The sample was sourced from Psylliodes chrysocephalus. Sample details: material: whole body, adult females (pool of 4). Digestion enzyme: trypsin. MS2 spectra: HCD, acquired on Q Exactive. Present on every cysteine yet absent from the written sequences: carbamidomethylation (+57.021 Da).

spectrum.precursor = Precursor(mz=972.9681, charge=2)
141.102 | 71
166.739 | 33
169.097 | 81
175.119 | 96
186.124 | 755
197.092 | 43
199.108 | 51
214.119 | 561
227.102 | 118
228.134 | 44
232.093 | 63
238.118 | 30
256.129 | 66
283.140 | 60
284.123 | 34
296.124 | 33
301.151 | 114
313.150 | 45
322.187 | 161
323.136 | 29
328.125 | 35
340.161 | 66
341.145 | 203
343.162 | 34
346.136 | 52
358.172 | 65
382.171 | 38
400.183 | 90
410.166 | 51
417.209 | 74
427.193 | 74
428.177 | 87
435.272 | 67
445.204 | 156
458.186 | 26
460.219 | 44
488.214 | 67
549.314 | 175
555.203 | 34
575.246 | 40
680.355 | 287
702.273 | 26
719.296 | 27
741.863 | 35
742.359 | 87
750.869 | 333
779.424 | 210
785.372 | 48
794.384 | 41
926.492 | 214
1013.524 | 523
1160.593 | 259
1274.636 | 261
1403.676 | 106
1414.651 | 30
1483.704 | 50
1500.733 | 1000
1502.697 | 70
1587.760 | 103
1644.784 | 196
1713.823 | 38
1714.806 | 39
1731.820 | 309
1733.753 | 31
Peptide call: NVSGSPENFSFVMNIFR
P(correct): 0.99
Runners-up: none in contention
Mods: none; Monoisotopic mass: 1943.9200 Da; Explained intensity: 87%; Bond coverage: 15 of 16; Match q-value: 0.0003; Observed mass: 1943.922 Da; Residues the ladder does not order: N1-V2
Assignments:
141.102 | 71 <none>
166.739 | 33 <none>
169.097 | 81 <none>
175.119 | 96 <y1>
186.124 | 755 <a2>
197.092 | 43 <b2-NH3>
199.108 | 51 <PE-CO internal>
214.119 | 561 <b2>
227.102 | 118 <PE internal>
228.134 | 44 <NI internal>
232.093 | 63 <SGS internal>
238.118 | 30 <none>
256.129 | 66 <none>
283.140 | 60 <b3-H2O>
284.123 | 34 <b3-NH3>
296.124 | 33 <none>
301.151 | 114 <b3>
313.150 | 45 <none>
322.187 | 161 <y2>
323.136 | 29 <none>
328.125 | 35 <none>
340.161 | 66 <b4-H2O>
341.145 | 203 <b4-NH3>
343.162 | 34 <none>
346.136 | 52 <none>
358.172 | 65 <b4>
382.171 | 38 <none>
400.183 | 90 <none>
410.166 | 51 <none>
417.209 | 74 <a5>
427.193 | 74 <b5-H2O>
428.177 | 87 <b5-NH3>
435.272 | 67 <y3>
445.204 | 156 <b5>
458.186 | 26 <none>
460.219 | 44 <none>
488.214 | 67 <PENF internal>
549.314 | 175 <y4>
555.203 | 34 <none>
575.246 | 40 <PENFS internal>
680.355 | 287 <y5>
702.273 | 26 <none>
719.296 | 27 <none>
741.863 | 35 <y12-H2O^2+>
742.359 | 87 <y12-NH3^2+>
750.869 | 333 <y12^2+>
779.424 | 210 <y6>
785.372 | 48 <none>
794.384 | 41 <y13^2+>
926.492 | 214 <y7>
1013.524 | 523 <y8>
1160.593 | 259 <y9>
1274.636 | 261 <y10>
1403.676 | 106 <y11>
1414.651 | 30 <none>
1483.704 | 50 <y12-NH3>
1500.733 | 1000 <y12>
1502.697 | 70 <none>
1587.760 | 103 <y13>
1644.784 | 196 <y14>
1713.823 | 38 <none>
1714.806 | 39 <none>
1731.820 | 309 <y15>
1733.753 | 31 <none>